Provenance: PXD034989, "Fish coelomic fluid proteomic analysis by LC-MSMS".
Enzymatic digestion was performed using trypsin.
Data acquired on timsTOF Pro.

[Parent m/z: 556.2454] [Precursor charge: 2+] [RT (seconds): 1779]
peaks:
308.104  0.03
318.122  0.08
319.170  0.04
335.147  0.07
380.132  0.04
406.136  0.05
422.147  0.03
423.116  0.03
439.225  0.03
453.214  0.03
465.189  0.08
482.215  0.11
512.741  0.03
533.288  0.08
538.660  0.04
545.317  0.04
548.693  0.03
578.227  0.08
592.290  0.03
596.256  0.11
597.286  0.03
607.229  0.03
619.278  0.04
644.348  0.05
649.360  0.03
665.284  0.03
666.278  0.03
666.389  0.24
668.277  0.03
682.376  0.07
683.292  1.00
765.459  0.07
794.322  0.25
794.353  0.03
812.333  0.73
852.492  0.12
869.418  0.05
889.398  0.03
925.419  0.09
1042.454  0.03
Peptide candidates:
  ADLESNFC[Carbamidomethyl]R	99%
Mods: carbamidomethylation on C8 | Elemental formula: C45H70N14O17S | Precursor mass error: -0.1 ppm | Bonds covered: 6 of 8 | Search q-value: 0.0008 | Observed mass: 1110.476 Da | Order taken from the database: A1-D2, C8-R9
Identified fragments: 683.292 [y5]; 812.333 [y6]; 794.322 [y6-H2O]; 596.256 [y4]; 482.215 [y3]; 925.419 [y7]; 465.189 [y3-NH3]; 318.122 [y2-NH3]; 335.147 [y2]; 422.147 [internal-NFC[Carbamidomethyl]]; 665.284 [y5-H2O]; 308.104 [internal-FC[Carbamidomethyl]]